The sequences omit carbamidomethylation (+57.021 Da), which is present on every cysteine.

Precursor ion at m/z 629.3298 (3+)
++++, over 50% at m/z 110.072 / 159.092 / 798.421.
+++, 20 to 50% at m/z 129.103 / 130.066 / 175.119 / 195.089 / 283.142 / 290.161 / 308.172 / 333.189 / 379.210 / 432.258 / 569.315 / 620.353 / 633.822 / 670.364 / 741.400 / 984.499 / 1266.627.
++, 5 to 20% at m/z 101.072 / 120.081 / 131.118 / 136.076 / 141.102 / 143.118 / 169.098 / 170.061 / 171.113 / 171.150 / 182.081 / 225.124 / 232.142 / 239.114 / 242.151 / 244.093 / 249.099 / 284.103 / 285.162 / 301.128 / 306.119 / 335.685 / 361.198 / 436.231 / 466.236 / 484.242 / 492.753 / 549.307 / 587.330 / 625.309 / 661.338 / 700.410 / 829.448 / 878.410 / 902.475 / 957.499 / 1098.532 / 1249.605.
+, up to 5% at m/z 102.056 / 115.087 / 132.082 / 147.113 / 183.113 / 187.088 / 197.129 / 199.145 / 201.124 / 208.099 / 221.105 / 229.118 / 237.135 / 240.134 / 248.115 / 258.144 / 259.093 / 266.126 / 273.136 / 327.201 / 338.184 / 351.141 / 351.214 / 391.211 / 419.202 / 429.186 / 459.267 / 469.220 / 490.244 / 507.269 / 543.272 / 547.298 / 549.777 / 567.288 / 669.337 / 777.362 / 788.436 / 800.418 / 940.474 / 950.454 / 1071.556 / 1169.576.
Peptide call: IQHGLAPANWGATHVTGR
Certainty: high, 99%
Other possibilities: none in contention
Calculated mass: 1884.9707 Da | Mass error: -1.7 ppm | Share of listed intensity explained: 73% | Bond coverage: 16 of 17 | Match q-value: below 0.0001 | Organism: Neurospora crassa | Neutral mass: 1884.968 Da | Residues the ladder does not order: I1-Q2
Ion assignments: 101.07 -> imm. Q, 110.07 -> imm. H, 141.10 -> int AP-CO, 143.12 -> int GL-CO, 159.09 -> imm. W, 169.10 -> int AP, 171.11 -> int GL, 175.12 -> y1, 183.11 -> int VT-H2O, 195.09 -> int HG, 201.12 -> int VT, 221.11 -> int TH-H2O, 225.12 -> b2-NH3, 232.14 -> y2, 237.14 -> int HV, 239.11 -> int TH, 240.13 -> int APA, 242.15 -> b2, 258.14 -> int VTG, 266.13 -> int QH, 273.14 -> int NW-CO, 283.14 -> int PAN, 285.16 -> y5 2+, 301.13 -> int NW, 308.17 -> int HGL, 333.19 -> y3, 335.69 -> y6 2+, 338.18 -> int THV, 351.21 -> a3, 361.20 -> b3-H2O, 379.21 -> b3, 419.20 -> b4-NH3, 429.19 -> int ANWG, 432.26 -> y4, 436.23 -> b4, 469.22 -> int PANW, 484.24 -> y9-NH3 2+, 492.75 -> y9 2+, 549.31 -> b5, 549.78 -> y10 2+, 569.32 -> y5, 620.35 -> b6, 625.31 -> y12-NH3 2+, 633.82 -> y12 2+, 669.34 -> y13 2+, 670.36 -> y6, 741.40 -> y7, 788.44 -> b8, 798.42 -> y8, 902.48 -> b9, 984.50 -> y9, 1071.56 -> b10-NH3, 1098.53 -> y10, 1169.58 -> y11, 1249.61 -> y12-NH3, 1266.63 -> y12

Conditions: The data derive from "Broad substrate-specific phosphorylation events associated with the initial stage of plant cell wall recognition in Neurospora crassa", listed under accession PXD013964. The sample originates from Neurospora crassa. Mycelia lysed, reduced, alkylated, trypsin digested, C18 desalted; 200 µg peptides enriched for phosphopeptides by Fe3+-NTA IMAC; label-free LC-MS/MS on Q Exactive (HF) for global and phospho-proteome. Sample conditions: strain: FGSC 2489; genotype: wild type; medium: Vogel's salts, pre-grown on 2% sucrose; treatment: D-xylose; dose: 2 mM; time: 2 minute. The peptides come from proteins digested with trypsin.